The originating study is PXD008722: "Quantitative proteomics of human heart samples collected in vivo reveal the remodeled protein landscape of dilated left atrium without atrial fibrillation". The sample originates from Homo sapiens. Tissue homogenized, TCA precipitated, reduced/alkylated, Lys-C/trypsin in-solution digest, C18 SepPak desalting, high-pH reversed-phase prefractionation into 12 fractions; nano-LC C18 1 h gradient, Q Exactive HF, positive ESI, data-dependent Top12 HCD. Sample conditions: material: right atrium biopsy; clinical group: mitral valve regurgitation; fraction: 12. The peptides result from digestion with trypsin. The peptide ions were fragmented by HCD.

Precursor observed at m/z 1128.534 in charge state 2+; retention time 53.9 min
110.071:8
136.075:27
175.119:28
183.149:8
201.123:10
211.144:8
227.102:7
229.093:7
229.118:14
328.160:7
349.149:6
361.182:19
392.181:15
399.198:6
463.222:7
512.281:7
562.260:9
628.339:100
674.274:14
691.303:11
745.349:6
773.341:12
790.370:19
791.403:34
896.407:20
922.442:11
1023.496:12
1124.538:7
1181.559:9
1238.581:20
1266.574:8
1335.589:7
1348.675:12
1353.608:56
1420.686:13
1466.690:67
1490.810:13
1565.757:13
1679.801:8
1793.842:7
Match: DLYANNVLS(+27.99)GGTTMYPGIADR
How sure: 90%
Could also be: nothing close
Molecular formula: C97H150N26O34S
Theoretical neutral mass: 2255.0528 Da
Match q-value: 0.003
Residues the ladder does not order: D1-L2, P16-I18, A19-D20
Labelled peaks:
* 136.075 = Y immonium
* 175.119 = y1
* 201.123 = a2
* 229.093 = int(NN)
* 229.118 = b2
* 328.160 = int(NNV)
* 349.149 = int(YAN)
* 361.182 = y3
* 392.181 = b3
* 399.198 = int(ANNV)
* 463.222 = b4
* 628.339 = y6
* 674.274 = b6-NH3
* 691.303 = b6
* 773.341 = b7-NH3
* 790.370 = b7
* 791.403 = y7
* 922.442 = y8
* 1023.496 = y9
* 1124.538 = y10
* 1181.559 = y11
* 1238.581 = y12
* 1335.589 = y13-H2O
* 1353.608 = y13
* 1466.690 = y14
* 1565.757 = y15
* 1679.801 = y16
* 1793.842 = y17